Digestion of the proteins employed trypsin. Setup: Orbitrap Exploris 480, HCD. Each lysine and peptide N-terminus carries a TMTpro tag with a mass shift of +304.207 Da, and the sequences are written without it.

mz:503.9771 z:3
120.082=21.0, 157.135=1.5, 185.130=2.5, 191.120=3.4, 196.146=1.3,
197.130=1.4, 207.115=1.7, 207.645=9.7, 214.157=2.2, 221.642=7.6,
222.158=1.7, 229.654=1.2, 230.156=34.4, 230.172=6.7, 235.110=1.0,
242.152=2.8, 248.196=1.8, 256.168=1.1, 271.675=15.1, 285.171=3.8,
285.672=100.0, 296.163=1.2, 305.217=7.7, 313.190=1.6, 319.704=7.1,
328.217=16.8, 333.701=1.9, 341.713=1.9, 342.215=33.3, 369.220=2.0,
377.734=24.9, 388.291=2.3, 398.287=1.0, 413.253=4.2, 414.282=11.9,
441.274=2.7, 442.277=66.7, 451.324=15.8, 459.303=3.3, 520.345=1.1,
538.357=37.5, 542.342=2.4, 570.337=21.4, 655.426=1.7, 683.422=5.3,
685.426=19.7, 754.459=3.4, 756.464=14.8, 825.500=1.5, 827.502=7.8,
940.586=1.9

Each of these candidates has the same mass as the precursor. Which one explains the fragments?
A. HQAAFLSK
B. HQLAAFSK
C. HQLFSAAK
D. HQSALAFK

B
Looking at matched b and y ions, we get 7 for A, 16 for B, 9 for C and 6 for D.

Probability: 0.99
Assigned peaks: y_1 = 451.324, y_2 = 538.357, y_3 = 685.426, y_4 = 756.464, y_5 = 827.502, y_6 = 940.586, b_1 = 442.277, b_1++ = 221.642, b_2 = 570.337, b_2++ = 285.672, b_3 = 683.422, b_3++ = 342.215, b_4 = 754.459, b_4++ = 377.734, b_5 = 825.500, b_5++ = 413.253, y_2-H2O = 520.345, b_3-NH3++ = 333.701, b_4-NH3++ = 369.220, a_1 = 414.282, a_2 = 542.342, a_3 = 655.426, int LA-CO = 157.135, int LA = 185.130, int FS-CO = 207.115, int QL-CO = 214.157, int FS = 235.110, int QL = 242.152, int LAA = 256.168, int QLA = 313.190, Imm-F = 120.082, tag ion = 305.217